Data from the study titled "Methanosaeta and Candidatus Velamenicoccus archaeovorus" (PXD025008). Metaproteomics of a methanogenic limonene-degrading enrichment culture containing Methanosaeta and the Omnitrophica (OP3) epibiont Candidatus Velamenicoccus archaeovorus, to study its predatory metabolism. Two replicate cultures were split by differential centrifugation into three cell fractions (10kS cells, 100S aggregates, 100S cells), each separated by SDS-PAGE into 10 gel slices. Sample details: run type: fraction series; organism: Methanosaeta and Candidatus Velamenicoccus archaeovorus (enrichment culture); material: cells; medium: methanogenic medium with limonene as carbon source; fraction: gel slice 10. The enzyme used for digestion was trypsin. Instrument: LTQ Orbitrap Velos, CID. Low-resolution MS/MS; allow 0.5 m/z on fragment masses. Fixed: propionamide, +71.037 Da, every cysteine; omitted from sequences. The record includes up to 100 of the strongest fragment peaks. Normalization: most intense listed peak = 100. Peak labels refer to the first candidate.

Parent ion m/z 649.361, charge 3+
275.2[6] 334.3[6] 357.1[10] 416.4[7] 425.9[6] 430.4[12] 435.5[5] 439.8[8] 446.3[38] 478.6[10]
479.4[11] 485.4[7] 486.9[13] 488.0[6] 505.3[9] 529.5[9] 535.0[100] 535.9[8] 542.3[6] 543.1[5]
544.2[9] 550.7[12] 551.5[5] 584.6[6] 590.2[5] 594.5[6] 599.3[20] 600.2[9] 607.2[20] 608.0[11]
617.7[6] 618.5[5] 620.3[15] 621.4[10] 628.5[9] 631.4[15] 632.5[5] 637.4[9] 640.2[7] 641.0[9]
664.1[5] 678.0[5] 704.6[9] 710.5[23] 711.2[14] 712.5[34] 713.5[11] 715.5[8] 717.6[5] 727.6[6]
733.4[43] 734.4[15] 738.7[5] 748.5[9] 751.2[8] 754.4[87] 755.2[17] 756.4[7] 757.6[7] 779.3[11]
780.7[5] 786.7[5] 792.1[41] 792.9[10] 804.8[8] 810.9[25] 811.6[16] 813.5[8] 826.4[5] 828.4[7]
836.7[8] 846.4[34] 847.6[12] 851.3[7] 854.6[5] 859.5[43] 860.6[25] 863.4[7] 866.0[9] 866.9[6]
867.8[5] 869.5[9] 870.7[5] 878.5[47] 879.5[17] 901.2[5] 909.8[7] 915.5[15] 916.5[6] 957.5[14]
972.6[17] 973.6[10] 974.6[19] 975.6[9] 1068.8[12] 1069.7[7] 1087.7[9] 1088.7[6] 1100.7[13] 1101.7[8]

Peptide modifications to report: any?
No, none to report.

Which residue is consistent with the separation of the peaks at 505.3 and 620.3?
A difference of 115.0 is observed; it matches aspartate (D), residue mass 115.0.

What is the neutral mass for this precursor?
(m/z − 1.00728) × 3 = 1945.061 Da.

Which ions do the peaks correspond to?
275.2 = y2 | 505.3 = y4 | 620.3 = y5 | 733.4 = y6 | 846.4 = y7 | 974.6 = y8 | 1087.7 = y9 | 485.4 = b4 | 712.5 = b6 | 859.5 = b7 | 430.4 = b7^2 | 972.6 = b8 | 486.9 = b8^2 | 1100.7 = b9 | 836.7 = b14^2 | 957.5 = y8-NH3 | 713.5 = b6+i | 734.4 = y6+i | 847.6 = y7+i | 860.6 = b7+i | 973.6 = b8+i | 975.6 = y8+i | 1088.7 = y9+i | 1101.7 = b9+i

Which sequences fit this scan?
RSLQNLFIQIIDDDKK
Confidence: 99%

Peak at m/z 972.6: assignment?
You are looking at b8 at m/z 972.6, which corresponds to the first 8 residues (RSLQNLFI), charge 1+.

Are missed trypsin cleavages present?
2, after R1 and K15.

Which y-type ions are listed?
y2, y4, y5, y6, y7, y8 and y9.